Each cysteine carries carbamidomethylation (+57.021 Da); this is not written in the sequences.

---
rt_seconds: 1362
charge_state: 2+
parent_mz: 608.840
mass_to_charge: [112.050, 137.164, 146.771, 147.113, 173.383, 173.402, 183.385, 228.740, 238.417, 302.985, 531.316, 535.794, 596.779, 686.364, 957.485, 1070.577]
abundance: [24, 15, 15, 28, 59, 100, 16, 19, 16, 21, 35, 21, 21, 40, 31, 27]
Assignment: VRAEMVPSSLK
Posterior probability: 90%
Lower-ranked matches: n/a
Mods: none
Elemental formula: C52H93N15O16S
Explained intensity: 37%
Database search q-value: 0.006
From protein: Miniconductance mechanosensitive channel MscM (mscM, A0A0D8FUT0)
Protein's organism: Ferrimicrobium acidiphilum
Stretches of unproven order: V1-V6, P7-S9
What each peak is: 147.113 y1 +K, 531.316 y5, 686.364 b6, 957.485 b9 +PSS, 1070.577 b10 +L, 535.794 b10²⁺

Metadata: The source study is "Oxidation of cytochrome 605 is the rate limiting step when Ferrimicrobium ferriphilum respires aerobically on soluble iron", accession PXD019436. Organism: Ferrimicrobium acidiphilum DSM 19497. The study asks which respiratory proteins let the acidophilic actinobacterium Ferrimicrobium acidiphilum oxidise extracellular ferrous iron, combining in situ absorbance kinetics on intact cells with genomic and proteomic analysis. For the proteome, a single cell pellet was digested and fractionated offline into 12 fractions, each analysed by LC-MS/MS. Cleavage enzyme: trypsin. Fragmentation: HCD; instrument: Orbitrap Fusion.